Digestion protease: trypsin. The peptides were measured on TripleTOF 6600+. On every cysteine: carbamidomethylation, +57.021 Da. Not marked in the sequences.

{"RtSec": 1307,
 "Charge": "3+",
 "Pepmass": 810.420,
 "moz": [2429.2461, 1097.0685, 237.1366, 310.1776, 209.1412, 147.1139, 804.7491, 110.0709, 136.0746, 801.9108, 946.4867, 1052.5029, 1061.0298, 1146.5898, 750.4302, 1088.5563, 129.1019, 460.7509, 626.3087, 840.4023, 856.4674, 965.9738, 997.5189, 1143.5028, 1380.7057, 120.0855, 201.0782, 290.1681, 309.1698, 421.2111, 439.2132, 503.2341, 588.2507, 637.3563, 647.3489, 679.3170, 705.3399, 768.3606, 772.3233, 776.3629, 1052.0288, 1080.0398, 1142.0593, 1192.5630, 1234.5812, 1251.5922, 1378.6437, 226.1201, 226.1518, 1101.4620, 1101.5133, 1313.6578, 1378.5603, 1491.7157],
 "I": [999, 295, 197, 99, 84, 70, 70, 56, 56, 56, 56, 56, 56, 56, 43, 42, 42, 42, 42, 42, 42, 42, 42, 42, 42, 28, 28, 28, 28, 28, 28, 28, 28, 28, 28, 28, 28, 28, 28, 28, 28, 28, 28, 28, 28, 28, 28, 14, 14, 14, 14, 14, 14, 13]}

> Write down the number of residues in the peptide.
It has 20 residues.

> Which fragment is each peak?
147.1139 is y1, 310.1776 is y2, 439.2132 is y3, 637.3563 is y5, 750.4302 is y6, 647.3489 is y10²⁺, 1380.7057 is y11, 1097.0685 is y18²⁺, 1146.5898 is y19²⁺, 237.1366 is b2, 679.3170 is b6, 460.7509 is b8²⁺, 1251.5922 is b11, 626.3087 is b11²⁺, 776.3629 is b13²⁺, 840.4023 is b14²⁺, 946.4867 is b16²⁺, 1142.0593 is b19²⁺, 129.1019 is y1-H2O, 421.2111 is y3-H2O, 1088.5563 is y18-NH3²⁺, 1234.5812 is b11-NH3, 1052.0288 is b18-NH3²⁺, 209.1412 is a2, 804.7491 is parent-NH3³⁺, 2429.2461 is parent, 110.0709 is imm. H, 136.0746 is imm. Y

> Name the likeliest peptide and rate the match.
HVAENQKIESDWNKLVVEYK, near certain

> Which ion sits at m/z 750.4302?
You are looking at y6 at m/z 750.4302, which corresponds to the last 6 residues (LVVEYK), charge 1+.

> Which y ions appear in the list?
y1, y2, y3, y5, y6, y10, y11, y18 and y19.

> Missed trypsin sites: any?
Cleavage did not occur after K7 and K14; the total is 2.